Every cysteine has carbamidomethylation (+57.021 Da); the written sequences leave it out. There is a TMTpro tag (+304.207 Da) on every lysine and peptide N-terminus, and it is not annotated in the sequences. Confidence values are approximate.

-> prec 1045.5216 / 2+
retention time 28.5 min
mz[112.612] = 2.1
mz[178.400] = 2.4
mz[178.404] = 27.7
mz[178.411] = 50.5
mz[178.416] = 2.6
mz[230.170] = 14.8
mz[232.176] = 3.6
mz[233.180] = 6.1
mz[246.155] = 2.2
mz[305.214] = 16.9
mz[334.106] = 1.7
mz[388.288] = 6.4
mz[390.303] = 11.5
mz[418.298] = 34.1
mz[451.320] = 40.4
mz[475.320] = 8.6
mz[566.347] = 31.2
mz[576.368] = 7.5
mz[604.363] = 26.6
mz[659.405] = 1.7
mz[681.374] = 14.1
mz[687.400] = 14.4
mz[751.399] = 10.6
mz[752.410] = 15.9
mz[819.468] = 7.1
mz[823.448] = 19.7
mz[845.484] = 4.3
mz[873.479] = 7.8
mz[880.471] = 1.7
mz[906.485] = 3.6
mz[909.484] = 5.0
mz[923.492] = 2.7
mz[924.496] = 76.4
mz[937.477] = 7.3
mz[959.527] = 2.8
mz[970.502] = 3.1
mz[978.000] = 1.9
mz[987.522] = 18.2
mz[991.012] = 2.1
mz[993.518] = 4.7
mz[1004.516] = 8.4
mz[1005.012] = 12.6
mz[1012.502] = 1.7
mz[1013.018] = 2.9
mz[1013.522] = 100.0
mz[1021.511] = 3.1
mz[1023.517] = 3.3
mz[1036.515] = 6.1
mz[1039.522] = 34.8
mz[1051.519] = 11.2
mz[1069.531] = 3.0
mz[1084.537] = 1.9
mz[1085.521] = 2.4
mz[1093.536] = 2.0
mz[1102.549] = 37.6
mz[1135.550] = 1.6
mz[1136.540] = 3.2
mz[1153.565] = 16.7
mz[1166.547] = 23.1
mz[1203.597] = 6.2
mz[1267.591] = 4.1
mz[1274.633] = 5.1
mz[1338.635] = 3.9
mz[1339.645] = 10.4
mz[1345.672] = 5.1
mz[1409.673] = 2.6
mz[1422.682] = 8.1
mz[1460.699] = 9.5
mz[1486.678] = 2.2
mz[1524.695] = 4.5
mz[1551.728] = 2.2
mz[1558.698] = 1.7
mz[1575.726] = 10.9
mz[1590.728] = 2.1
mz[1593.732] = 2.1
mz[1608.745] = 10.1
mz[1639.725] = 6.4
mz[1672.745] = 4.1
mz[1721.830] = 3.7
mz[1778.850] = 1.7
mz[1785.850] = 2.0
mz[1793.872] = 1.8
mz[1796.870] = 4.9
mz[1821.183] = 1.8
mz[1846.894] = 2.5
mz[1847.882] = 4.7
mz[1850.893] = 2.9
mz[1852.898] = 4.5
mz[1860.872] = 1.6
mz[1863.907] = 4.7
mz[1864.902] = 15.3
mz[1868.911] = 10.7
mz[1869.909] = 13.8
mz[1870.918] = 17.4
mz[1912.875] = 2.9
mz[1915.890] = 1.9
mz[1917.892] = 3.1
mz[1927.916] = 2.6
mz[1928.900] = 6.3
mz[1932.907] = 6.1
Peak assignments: 305.214 (cleaved tag), 334.106 (int. GEM(ox)), 390.303 (a1), 418.298 (b1), 451.320 (y1), 475.320 (b2), 566.347 (y2), 576.368 (a3), 604.363 (b3), 681.374 (y3), 687.400 (b4-CH4SO), 751.399 (b4), 752.410 (y4), 823.448 (y5), 873.479 (b5-CH4SO), 906.485 (y6-H2O), 909.484 (a5), 924.496 (y6), 937.477 (b5), 987.522 (b6-CH4SO), 1013.522 (precursor-CH4SO++), 1021.511 (y7-H2O), 1036.515 (precursor-H2O++), 1039.522 (y7), 1051.519 (b6), 1102.549 (b7-CH4SO), 1135.550 (y8-H2O), 1136.540 (y8-NH3), 1153.565 (y8), 1166.547 (b7), 1203.597 (b8-CH4SO), 1267.591 (b8), 1274.633 (b9-CH4SO), 1338.635 (b9), 1339.645 (y9), 1345.672 (b10-CH4SO), 1409.673 (b10), 1422.682 (y10-CH4SO), 1460.699 (b11-CH4SO), 1486.678 (y10), 1524.695 (b11), 1551.728 (y11-CH4SO), 1575.726 (b12-CH4SO), 1608.745 (y12-CH4SO), 1639.725 (b12), 1672.745 (y12)
Assignment: LGEM(ox)WNN(deam)TAADDK, confident
Mods: oxidation on M4 and deamidation on N7
Precursor error: +0.2 ppm
Matched intensity: 69%
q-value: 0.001
Measured neutral mass: 2089.029 Da

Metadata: Organism(s): Homo sapiens. The sample: strain: HCT116; material: cell lysate; extract: soluble fraction after 48-58 °C heat gradient; multiplexed treatments: water control, O-acetyl-ADP-ribose, ADP-ribose, nicotinamide, NAD, AMP (1 mM each). Protein digestion was performed with trypsin. Instrument: Orbitrap Fusion Lumos; fragmentation: HCD.